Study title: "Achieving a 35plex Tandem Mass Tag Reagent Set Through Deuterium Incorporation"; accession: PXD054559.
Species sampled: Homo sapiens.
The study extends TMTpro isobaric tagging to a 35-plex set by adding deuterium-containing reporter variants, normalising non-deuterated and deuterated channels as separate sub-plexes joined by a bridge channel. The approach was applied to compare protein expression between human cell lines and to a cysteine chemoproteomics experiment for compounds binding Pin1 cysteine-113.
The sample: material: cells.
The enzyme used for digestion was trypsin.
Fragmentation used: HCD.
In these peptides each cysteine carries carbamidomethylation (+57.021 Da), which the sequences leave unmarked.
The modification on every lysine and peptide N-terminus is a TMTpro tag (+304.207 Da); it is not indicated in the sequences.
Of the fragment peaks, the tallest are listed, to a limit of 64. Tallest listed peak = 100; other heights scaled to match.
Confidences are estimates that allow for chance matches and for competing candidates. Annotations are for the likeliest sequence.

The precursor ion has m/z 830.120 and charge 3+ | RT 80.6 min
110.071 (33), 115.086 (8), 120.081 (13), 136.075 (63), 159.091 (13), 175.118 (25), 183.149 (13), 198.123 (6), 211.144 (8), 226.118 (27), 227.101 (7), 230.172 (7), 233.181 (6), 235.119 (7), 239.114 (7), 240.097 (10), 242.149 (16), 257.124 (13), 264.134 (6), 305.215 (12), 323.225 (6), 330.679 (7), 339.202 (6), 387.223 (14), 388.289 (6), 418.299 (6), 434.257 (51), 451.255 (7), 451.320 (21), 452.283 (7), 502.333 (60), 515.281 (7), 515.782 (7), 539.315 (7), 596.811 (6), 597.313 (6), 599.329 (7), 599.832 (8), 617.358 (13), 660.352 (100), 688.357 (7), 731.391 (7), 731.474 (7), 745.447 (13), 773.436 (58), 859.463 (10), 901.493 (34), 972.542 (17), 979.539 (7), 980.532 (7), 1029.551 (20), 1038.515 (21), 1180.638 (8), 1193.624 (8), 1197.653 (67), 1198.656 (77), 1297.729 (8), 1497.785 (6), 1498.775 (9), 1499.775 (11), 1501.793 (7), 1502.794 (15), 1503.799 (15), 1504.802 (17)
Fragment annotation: y1 at 175.12, y4 at 502.33, y5 at 617.36, y6 at 731.39, y7 at 859.46, y8 at 972.54, y10 at 1197.65, y10++ at 599.33, b1 at 434.26, b3 at 660.35, b4 at 773.44, b5 at 901.49, b6 at 1029.55, y10-NH3 at 1180.64, b10-H2O at 1498.78, b10-NH3 at 1499.78, int(PQ-CO) at 198.12, int(PQ) at 226.12, int(PE) at 227.10, int(LQ) at 242.15, int(QQ) at 257.12, int(PQL) at 339.20, imm. Y at 136.08, cleaved tag at 305.22, y10++ iso1 at 599.83, y10 iso1 at 1198.66
Candidates, best first:
* EPELQQYVPQLQNN[+0.9840]TILR - 0.99
Monoisotopic mass: 2487.3294 Da; Intensity explained: 66%; Cleavages seen: 12 of 17; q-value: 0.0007; Measured neutral mass: 2487.338 Da